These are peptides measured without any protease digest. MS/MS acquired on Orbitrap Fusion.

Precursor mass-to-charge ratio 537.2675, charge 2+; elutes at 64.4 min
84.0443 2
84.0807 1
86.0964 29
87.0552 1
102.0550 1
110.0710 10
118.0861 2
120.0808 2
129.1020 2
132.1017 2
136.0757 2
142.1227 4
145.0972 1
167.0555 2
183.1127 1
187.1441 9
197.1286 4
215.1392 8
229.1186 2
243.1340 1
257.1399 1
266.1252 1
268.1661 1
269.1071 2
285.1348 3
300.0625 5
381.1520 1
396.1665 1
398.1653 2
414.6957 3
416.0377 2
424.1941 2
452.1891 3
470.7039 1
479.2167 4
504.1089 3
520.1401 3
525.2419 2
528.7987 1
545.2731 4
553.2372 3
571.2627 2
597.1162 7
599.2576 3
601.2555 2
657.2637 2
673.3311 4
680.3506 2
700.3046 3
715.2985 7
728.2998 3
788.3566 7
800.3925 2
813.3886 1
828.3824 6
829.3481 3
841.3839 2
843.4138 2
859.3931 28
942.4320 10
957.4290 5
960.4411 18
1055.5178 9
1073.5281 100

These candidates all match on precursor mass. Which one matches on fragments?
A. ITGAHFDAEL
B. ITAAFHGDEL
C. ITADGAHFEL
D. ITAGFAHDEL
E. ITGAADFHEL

(C)
The matched b and y ions number 6 for A, 7 for B, 9 for C, 7 for D and 7 for E.

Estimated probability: 0.99
Ions assigned: y(1) +L = 132.1017 | y(4) +HFE = 545.2731 | y(6) +GA = 673.3311 | y(7) +D = 788.3566 | y(8) +A = 859.3931 | y(9) +T = 960.4411 | b(2) +IT = 215.1392 | b(8) = 813.3886 | b(9) +E = 942.4320 | y(2)-18 = 243.1340 | y(8)-18 = 841.3839 | b(2)-18 = 197.1286 | b(3)-18 = 268.1661 | a(2) = 187.1441 | precursor = 1073.5281 | internal GAH = 266.1252 | internal DGAH = 381.1520 | imm. E-18 = 84.0443 | imm. L/I = 86.0964 | imm. E = 102.0550 | imm. H = 110.0710 | imm. F = 120.0808
Further peaks fit a co-eluting peptide: HMFGQNLEV (2+, m/z 537.76): y(1) = 118.0861 | b(2) = 269.1071 | b(5) = 601.2555 | b(6) = 715.2985 | b(7) = 828.3824 | b(8) = 957.4290